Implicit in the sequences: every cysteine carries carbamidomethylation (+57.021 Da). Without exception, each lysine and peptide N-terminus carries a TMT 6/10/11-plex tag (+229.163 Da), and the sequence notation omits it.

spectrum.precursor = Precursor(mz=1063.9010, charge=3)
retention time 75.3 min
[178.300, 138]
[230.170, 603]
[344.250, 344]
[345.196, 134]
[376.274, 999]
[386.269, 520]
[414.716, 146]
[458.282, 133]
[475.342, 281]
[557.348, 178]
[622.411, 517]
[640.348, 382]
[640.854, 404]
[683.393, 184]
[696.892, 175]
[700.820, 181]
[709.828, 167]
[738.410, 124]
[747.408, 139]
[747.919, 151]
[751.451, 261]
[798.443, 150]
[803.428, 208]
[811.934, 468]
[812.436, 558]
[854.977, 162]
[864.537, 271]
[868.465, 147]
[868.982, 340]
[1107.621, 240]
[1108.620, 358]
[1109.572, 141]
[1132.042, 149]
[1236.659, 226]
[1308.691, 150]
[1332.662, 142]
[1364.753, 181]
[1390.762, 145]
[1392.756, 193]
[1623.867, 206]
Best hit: RPPPSSVNTGGITEIM(+15.99)AEGGELEFVK
Confidence: near certain, 99%
Modifications: oxidation on M16; Molecular formula: C134[13C]8H231N33[15N]2O45S; Theoretical neutral mass: 3188.6793 Da; Precursor error: +0.6 ppm; Matched intensity: 63%; Cleavages seen: 13 of 25; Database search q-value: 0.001; Measured neutral mass: 3188.681 Da
Assigned peaks: 230.170 cleaved tag | 376.274 y1 | 386.269 b1 | 475.342 y2 | 622.411 y3 | 640.348 b11²⁺ | 640.854 b11²⁺ M+1 | 696.892 b12²⁺ | 738.410 b13-H2O²⁺ | 747.408 b13²⁺ | 751.451 y4 | 803.428 b14-NH3²⁺ | 811.934 b14²⁺ | 812.436 b14²⁺ M+1 | 864.537 y5 | 868.465 b15²⁺ | 1107.621 y8 | 1236.659 y9 | 1392.756 b12

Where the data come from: Organisms in this study: Homo sapiens and Mus musculus. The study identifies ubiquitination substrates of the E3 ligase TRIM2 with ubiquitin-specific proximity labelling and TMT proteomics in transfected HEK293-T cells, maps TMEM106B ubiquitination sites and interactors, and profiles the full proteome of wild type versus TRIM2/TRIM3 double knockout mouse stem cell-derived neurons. Sample conditions: method: TMT isobaric labelling, high pH reversed-phase fractionation, nanoLC-MS/MS DDA; fraction: fraction 11. Protein cleavage by trypsin. Frag. method: HCD.